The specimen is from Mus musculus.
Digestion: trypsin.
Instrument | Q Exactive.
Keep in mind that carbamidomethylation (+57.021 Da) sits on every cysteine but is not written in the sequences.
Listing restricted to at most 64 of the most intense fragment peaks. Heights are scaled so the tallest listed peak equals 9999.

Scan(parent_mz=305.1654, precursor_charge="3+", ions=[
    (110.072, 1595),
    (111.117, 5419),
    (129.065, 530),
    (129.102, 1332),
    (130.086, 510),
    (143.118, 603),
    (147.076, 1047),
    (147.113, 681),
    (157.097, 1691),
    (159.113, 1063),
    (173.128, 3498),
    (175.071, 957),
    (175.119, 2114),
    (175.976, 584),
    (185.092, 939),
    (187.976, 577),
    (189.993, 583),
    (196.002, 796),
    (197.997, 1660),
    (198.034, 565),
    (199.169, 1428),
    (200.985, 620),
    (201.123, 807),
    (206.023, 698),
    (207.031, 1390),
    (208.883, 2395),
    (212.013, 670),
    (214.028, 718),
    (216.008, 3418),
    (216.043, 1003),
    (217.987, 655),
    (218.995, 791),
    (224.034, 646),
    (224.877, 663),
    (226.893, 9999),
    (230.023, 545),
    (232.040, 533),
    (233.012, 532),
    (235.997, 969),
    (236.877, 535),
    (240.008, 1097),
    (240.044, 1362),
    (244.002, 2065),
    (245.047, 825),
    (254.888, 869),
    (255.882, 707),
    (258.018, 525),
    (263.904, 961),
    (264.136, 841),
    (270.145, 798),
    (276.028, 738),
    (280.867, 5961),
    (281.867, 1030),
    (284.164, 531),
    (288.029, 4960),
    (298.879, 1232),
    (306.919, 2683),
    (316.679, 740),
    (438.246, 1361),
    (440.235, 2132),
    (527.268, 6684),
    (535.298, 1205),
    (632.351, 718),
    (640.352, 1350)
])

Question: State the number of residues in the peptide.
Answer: A total of 9 residues.

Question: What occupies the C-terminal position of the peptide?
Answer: R = arginine.

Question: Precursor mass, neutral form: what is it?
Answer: 912.474 Da, which is the difference m/z − 1.00728 multiplied by 3.

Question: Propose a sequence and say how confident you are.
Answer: VSSLSGAHR
Confidence: fairly high

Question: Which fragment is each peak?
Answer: y5 = 527.268 | y4 = 440.235 | y1 = 175.119 | immonium H = 110.072 | y6 = 640.352 | a2 = 159.113 | y5(2+) = 264.136

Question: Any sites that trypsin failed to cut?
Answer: None were missed.

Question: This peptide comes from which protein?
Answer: DEAH (Asp-Glu-Ala-His) box polypeptide 37 (Dhx37, Q6NZL1), residues 143 to 151.

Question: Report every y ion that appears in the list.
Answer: y1, y4, y5 and y6.